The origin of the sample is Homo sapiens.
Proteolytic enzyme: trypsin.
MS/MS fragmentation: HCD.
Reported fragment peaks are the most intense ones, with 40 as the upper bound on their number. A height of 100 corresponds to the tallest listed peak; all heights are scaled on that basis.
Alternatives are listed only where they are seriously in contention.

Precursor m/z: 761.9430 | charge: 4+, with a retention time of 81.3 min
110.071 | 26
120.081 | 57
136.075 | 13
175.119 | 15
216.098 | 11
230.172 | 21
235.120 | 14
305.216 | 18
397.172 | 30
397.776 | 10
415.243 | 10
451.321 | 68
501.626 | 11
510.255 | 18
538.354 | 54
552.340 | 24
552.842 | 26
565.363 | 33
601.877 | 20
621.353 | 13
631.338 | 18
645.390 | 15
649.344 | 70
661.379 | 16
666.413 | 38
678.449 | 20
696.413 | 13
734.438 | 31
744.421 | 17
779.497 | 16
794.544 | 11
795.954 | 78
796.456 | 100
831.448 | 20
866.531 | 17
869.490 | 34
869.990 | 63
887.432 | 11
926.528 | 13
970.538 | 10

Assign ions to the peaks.
451.32 [y1 +K[TMTpro]], 538.35 [y2 +S], 666.41 [y3 +Q], 779.50 [y4 +I], 866.53 [y5 +S], 794.54 [b2 +[TMTpro]-GK[TMTpro]], 397.78 [b2(2+)], 552.34 [b5(2+) +PPD], 601.88 [b6(2+) +V], 645.39 [b7(2+) +S], 795.95 [b10(2+) +TEA], 869.49 [b11(2+) +F], 869.99 [y13-NH3(2+)], 216.10 [int. TN], 120.08 [imm. F], 305.22 [intact tag], 552.84 [b5(2+) 13C], 796.46 [b10(2+) 13C]

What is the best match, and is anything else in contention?
[TMTpro]-GK[TMTpro]PPDVSTEAFLTNLSIQSK[TMTpro] - very strong, 99%

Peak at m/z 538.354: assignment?
The ion at m/z 538.354 is y2, corresponding to the last 2 residues (SK), charge 1+.

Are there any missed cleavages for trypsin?
Count: 0.

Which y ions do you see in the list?
y1, y2, y3, y4 and y5.